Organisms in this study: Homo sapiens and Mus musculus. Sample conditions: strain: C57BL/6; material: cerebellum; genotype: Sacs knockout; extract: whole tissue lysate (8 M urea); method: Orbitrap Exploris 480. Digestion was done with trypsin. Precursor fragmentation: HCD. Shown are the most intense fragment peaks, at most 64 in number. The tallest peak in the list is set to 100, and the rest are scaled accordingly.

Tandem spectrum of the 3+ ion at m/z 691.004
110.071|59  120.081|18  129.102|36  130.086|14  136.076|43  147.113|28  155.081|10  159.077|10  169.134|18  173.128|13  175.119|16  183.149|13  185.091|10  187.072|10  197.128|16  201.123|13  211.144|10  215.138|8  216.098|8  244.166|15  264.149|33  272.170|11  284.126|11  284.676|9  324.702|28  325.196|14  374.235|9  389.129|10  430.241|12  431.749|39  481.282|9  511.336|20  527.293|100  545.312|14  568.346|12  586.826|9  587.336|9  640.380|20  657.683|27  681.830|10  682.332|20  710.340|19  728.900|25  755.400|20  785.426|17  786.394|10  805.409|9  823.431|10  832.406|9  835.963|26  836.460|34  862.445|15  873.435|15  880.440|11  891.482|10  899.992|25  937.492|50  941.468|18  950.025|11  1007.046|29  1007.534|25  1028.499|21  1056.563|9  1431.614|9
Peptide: GPEPDTIIGYSGEDLPSAPR (confidence 0.99)
Mods: none; Calculated mass: 2069.9906 Da; Bonds covered: 13 of 19; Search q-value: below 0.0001; Measured neutral mass: 2069.990 Da; Stretches of unproven order: G1-P2, P4-I7, G12-E13, S17-A18
Peak annotations: 136.076 = imm Y; 155.081 = b2; 175.119 = y1; 264.149 = y5++; 272.170 = y2; 284.126 = b3; 325.196 = y3-H2O; 389.129 = int. SGED; 430.241 = y4; 527.293 = y5; 640.380 = y6; 710.340 = b7; 755.400 = y7; 805.409 = b8-H2O; 823.431 = b8; 862.445 = b9-H2O; 880.440 = b9; 941.468 = y9; 1028.499 = y10; 1431.614 = b14